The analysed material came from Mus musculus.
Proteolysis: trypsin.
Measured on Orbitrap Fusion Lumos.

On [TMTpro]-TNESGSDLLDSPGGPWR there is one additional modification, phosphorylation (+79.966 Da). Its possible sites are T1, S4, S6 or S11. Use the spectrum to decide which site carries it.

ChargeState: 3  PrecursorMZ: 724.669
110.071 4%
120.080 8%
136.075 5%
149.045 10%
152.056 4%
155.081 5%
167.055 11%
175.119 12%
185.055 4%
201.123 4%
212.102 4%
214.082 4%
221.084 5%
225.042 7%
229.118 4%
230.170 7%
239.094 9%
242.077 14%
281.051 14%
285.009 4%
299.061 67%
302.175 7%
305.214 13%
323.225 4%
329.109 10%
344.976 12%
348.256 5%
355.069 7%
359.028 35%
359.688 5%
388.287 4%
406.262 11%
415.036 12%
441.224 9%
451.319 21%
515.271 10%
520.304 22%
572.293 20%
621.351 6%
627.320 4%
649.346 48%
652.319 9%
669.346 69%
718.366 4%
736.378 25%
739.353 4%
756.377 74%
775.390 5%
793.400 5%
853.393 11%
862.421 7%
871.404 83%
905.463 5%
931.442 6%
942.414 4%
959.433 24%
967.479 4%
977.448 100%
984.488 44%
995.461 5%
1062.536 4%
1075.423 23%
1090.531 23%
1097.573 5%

The modification is on S6: [TMTpro]-TNESGS[Phospho]DLLDSPGGPWR. Putting the modification on S6 matches b4 at 736.378 and b5 at 793.400; putting it on S4 does not. A fit to b2 at 520.304, b3 at 649.346 and b4 at 736.378 is obtained with S6 and not with T1. y7 at 756.377, y8 at 871.404 and y9 at 984.488 will fit S6 but will not fit S11.

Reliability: confident
Peak labels:
internal PG	155.081
y1	175.119
internal DL-CO	201.123
internal PGG	212.102
internal DL	229.118
intact tag	305.214
b1	406.262
y3-NH3	441.224
y4	515.271
b2	520.304
y5	572.293
a3	621.351
b3	649.346
y6-NH3	652.319
y6	669.346
b4-H2O	718.366
b4	736.378
y7-NH3	739.353
y7	756.377
b5-H2O	775.390
b5	793.400
y8-H2O	853.393
b6-H3PO4	862.421
y8	871.404
b7-H3PO4	977.448
y9	984.488
b7	1075.423
b8-H3PO4	1090.531
y10	1097.573